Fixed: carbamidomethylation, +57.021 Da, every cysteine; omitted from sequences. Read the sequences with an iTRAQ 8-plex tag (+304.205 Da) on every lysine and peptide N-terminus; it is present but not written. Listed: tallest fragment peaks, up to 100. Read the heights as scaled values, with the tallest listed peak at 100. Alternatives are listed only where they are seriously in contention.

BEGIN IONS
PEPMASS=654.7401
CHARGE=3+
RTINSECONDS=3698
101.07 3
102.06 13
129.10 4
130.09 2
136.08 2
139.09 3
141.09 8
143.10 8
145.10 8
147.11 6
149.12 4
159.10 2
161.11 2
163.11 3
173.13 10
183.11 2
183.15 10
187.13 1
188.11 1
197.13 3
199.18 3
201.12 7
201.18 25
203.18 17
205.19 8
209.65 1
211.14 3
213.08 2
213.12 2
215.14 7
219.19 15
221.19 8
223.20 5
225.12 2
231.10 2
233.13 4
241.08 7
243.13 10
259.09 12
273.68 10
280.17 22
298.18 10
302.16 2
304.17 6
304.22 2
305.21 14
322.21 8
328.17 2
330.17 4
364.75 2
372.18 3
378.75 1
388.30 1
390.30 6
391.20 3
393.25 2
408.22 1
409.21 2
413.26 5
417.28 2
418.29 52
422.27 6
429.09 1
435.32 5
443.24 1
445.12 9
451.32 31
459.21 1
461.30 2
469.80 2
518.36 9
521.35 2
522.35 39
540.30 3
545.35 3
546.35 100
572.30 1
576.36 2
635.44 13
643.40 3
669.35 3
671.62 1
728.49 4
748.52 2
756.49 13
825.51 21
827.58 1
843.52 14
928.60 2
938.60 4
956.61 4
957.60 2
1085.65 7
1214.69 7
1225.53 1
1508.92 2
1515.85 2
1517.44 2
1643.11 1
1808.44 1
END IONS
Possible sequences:
- IQPLSLEELLAK | 0.99
Modified residues: only the fixed ones; Chemical formula: C76[13C]14H156N20[15N]2O25; Monoisotopic mass: 1961.2022 Da; Mass error: -1.9 ppm; Matched intensity: 66%; Cleavages seen: 11 of 11; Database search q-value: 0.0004; Order not fixed by the main ion series: none
Annotated peaks:
y(1) 451.32
y(2) 522.35
y(3) 635.44
y(4) 748.52
b(1) 418.29
b(2) 546.35
b(3) 643.40
b(4) 756.49
b(5) 843.52
b(6) 956.61
b(7) 1085.65
b(8) 1214.69
b(5)-H2O 825.51
b(6)-H2O 938.60
a(1) 390.30
a(2) 518.36
a(4) 728.49
a(6) 928.60
internal LS-CO 173.13
internal LS-H2O 183.11
internal PL-CO 183.15
internal LS 201.12
internal PL 211.14
internal LE-CO 215.14
internal LE-H2O 225.12
internal EE-CO 231.10
internal EE-H2O 241.08
internal LE 243.13
internal EE 259.09
internal PLS-H2O 280.17
internal PLS 298.18
internal SLE 330.17
internal LEE 372.18
internal SLEE 459.21
internal PLSLE 540.30
internal PLSLEE 669.35
imm Q 101.07
imm E 102.06
intact tag 305.21

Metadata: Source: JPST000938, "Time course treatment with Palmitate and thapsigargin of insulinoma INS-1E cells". Sampled organism(s): Rattus rattus. Sample details: material: INS-1E insulinoma cells; strain: INS-1E. The peptides result from digestion with trypsin. Acquisition details: instrument LTQ Orbitrap Velos, fragmentation HCD.